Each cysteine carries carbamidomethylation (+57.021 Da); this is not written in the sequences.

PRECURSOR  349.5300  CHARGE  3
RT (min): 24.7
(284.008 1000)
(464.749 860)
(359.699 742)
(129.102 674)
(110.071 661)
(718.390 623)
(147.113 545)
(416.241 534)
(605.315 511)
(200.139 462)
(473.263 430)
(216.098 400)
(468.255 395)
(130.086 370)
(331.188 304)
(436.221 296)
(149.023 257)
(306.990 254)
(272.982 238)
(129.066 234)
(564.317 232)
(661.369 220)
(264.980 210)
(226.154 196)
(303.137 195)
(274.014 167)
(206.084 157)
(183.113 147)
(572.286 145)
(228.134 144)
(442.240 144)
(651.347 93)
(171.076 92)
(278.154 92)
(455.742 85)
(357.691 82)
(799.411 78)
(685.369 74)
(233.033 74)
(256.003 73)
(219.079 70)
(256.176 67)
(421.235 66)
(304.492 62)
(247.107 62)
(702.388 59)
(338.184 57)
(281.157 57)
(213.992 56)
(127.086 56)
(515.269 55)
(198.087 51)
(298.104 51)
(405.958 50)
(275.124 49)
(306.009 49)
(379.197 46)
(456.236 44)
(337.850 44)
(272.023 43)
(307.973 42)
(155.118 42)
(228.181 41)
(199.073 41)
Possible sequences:
#1 TNLGPKGTMK	probable, 90%
Theoretical neutral mass: 1045.5590 Da
Share of listed intensity explained: 53%
Order not fixed by the main ion series: none
Peak assignments:
  464.749 y9-17^2
  359.699 y7^2
  129.102 y1-18
  718.390 y7
  147.113 y1
  416.241 y8^2
  200.139 int. NL-28
  473.263 y9^2
  216.098 b2
  130.086 y1-17
  331.188 y6^2
  436.221 y4
  564.317 y5
  661.369 y6
  226.154 int. PK
  228.134 int. NL
  651.347 b7-17
  278.154 y2
  198.087 b2-18
  379.197 y3
  199.073 b2-17

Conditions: Source species: Homo sapiens. The protease here was trypsin. Fragmentation method: HCD.